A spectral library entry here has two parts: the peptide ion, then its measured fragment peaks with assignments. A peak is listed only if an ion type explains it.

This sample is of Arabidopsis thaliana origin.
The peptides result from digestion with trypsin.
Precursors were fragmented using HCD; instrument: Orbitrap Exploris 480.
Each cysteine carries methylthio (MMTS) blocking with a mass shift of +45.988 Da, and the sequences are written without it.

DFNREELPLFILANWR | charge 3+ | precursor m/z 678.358
(120.081 100) imm F
(659.366 91) y5
(904.418 73) b7
(546.282 65) y4
(919.520 55) y7
(772.449 52) y6
(1114.560 49) b9
(791.337 38) b6
(1261.623 31) b10
(501.239 25) b8++
(475.245 24) y3
(361.203 15) y2
(159.092 14) imm W
(175.120 13) y1
P(correct): 99%

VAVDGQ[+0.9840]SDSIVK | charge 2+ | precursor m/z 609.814
(949.450 100) y9
(171.113 98) b2
(143.118 77) a2
(834.423 57) y8
(1048.519 52) y10
(648.358 22) y6
(1119.556 22) y11
(446.298 12) y4
(215.103 11) int VD
(147.113 11) y1
(931.440 9) y9-H2O
(246.182 9) y2
(129.103 8) y1-H2O
(187.108 7) int VD-CO
(777.403 7) y7
(270.182 7) b3
(561.326 6) y5
(1030.506 5) y10-H2O
(130.087 5) y1-NH3
(286.141 5) int AVD
(173.129 4) int SI-CO
(272.125 4) int VDG
(187.072 3) int GQ[+0.9840]
(359.267 3) y3
(389.133 3) int DGQ[+0.9840]S
(401.168 3) int VDGQ[+0.9840]
(302.100 2) int DGQ[+0.9840]
(385.210 2) b4
(524.764 2) y10++
(201.124 2) int SI
(816.413 2) y8-H2O
P(correct): 99%

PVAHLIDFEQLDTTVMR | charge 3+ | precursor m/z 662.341
(722.351 100) y6
(120.081 53) imm F
(607.325 52) y5
(835.436 48) y7
(746.422 41) b7
(373.715 34) b7++
(1022.537 31) b9
(506.279 29) y4
(518.311 28) b5
(405.227 23) b4
(946.479 21) y8-NH3
(893.486 21) b8
(631.396 19) b6
(1150.597 19) b10
(963.491 18) y8
(175.120 17) y1
(316.203 11) b6++
(473.247 10) y8-H2O++
(511.773 10) b9++
(377.232 10) a4
P(correct): 99%

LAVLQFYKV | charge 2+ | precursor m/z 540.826
(185.129 100) b2
(157.134 75) a2
(797.458 43) y6
(896.526 38) y7
(246.182 36) y2
(242.151 31) int LQ
(284.198 29) b3
(967.563 29) y8
(556.314 24) y4
(409.246 22) y3
(684.373 22) y5
(389.218 21) int LQF
(185.165 21) int VL-CO
(292.166 21) int YK
(667.348 18) y5-NH3
(341.220 17) int VLQ
(136.076 16) imm Y
(276.135 11) int QF
(439.199 11) int QFY
(213.160 10) int VL
(488.289 9) int VLQF
(311.139 8) int FY
(143.118 7) int AV-CO
(120.081 7) imm F
(412.254 6) int AVLQ
(283.145 5) int FY-CO
(439.236 5) int FYK
(229.155 5) y2-NH3
(248.141 4) int QF-CO
(552.285 4) int LQFY
(171.113 4) int AV
(525.341 3) b5
(567.293 3) int QFYK
P(correct): 99%

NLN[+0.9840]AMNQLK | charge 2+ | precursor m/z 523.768
(200.140 100) a2
(819.406 73) y7
(633.341 18) y5
(704.378 16) y6
(129.103 13) y1-H2O
(228.135 10) b2
(502.300 10) y4
(802.378 9) y7-NH3
(147.113 8) y1
(484.289 6) y4-H2O
(130.087 6) y1-NH3
(374.152 5) int MNQ
(388.256 5) y3
(243.110 5) int NQ
(260.198 4) y2
(371.230 3) y3-NH3
(211.109 3) b2-NH3
(370.245 3) y3-H2O
(432.158 3) int N[+0.9840]AMN
(356.194 3) int NQL
(246.091 2) int MN
(229.119 2) int LN[+0.9840]
(932.490 2) y8
P(correct): 99%